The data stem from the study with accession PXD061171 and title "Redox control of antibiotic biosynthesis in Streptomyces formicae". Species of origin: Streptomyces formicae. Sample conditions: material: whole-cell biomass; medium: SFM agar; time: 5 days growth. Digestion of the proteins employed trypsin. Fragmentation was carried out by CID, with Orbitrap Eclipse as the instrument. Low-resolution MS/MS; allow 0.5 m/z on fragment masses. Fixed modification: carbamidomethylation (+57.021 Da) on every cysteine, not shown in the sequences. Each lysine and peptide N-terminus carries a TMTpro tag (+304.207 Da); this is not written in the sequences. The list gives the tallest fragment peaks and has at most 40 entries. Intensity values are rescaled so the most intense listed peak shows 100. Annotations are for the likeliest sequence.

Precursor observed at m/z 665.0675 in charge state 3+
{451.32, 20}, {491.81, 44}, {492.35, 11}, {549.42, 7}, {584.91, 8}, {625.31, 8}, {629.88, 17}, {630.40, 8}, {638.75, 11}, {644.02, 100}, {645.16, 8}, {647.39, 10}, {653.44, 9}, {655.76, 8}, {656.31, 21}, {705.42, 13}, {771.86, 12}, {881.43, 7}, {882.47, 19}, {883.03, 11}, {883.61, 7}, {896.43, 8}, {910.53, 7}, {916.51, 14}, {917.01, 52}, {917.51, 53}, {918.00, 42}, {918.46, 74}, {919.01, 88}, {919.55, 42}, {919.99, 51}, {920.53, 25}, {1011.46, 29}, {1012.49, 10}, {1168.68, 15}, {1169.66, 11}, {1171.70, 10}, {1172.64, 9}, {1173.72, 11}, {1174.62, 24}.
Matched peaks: 451.32 is y1, 491.81 is y3 2+, 549.42 is y4 2+, 584.91 is y5 2+, 625.31 is a3, 653.44 is b3, 771.86 is b9 2+, 896.43 is b6, 1011.46 is b7, 1012.49 is b7 iso1, 1168.68 is y5, 1169.66 is y5 iso1
Leading candidate: ANYTAADVKK
Certainty: probable
Modified residues: only the fixed ones
Mass error: -0.9 ppm
Matched intensity: 20%
Cleavages seen: 5 of 9
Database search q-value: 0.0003
Source protein: Elongation factor Ts (tsf, A0A291QGI1)
Position in protein: 2-11
Taxon: Streptomyces formicae
Precursor neutral mass: 1992.181 Da
Order taken from the database: A1-Y3, T4-A5, V8-K9